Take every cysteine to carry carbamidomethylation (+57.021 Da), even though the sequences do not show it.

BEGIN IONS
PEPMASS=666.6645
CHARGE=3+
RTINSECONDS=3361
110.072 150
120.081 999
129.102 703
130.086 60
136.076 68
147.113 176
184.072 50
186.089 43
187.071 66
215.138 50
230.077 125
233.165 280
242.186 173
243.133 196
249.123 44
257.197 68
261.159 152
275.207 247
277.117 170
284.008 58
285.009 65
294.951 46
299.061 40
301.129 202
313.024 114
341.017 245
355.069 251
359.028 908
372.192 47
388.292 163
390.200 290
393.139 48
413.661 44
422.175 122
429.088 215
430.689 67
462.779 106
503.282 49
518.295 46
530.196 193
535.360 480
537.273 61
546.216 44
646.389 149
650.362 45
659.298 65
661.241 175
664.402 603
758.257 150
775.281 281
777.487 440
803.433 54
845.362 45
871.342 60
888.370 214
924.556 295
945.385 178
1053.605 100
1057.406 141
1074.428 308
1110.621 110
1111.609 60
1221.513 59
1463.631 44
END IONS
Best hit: NDYHMNLGQ[+0.9840]FLEFLKK (prob. 99%)
Theoretical neutral mass: 1996.9717 Da | Explained intensity: 78% | Backbone bonds with an ion: 14 of 15 | Source protein: RWD domain-containing protein 2A (RWDD2A, Q9UIY3) | Location: 257-272 | Order taken from the database: N1-D2
Fragment annotation:
- y(1), 147.113
- y(2), 275.207
- y(3), 388.292
- y(4), 535.360
- y(5), 664.402
- y(6), 777.487
- y(7), 924.556
- y(7)^2+, 462.779
- y(8), 1053.605
- y(9), 1110.621
- y(13)^2+, 803.433
- b(2), 230.077
- b(3), 393.139
- b(4), 530.196
- b(5), 661.241
- b(6), 775.281
- b(7), 888.370
- b(8), 945.385
- b(9), 1074.428
- b(10), 1221.513
- b(12), 1463.631
- y(1)-H2O, 129.102
- y(1)-NH3, 130.086
- y(2)-H2O, 257.197
- y(5)-H2O, 646.389
- y(8)-H2O^2+, 518.295
- b(6)-NH3, 758.257
- b(7)-NH3, 871.342
- b(9)-NH3, 1057.406
- internal GQ[+0.9840], 187.071
- internal LE-CO, 215.138
- internal FL-CO, 233.165
- internal LK, 242.186
- internal LE, 243.133
- internal Q[+0.9840]F-CO, 249.123
- internal FL, 261.159
- internal Q[+0.9840]F, 277.117
- internal YH, 301.129
- internal Q[+0.9840]FL, 390.200
- internal LEFL, 503.282
- internal FLEF, 537.273
- internal YHMN, 546.216
- imm(H), 110.072
- imm(F), 120.081
- imm(Y), 136.076

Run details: The biological material was derived from Homo sapiens. The protein sample was treated with trypsin for digestion. The spectra were recorded with HCD fragmentation.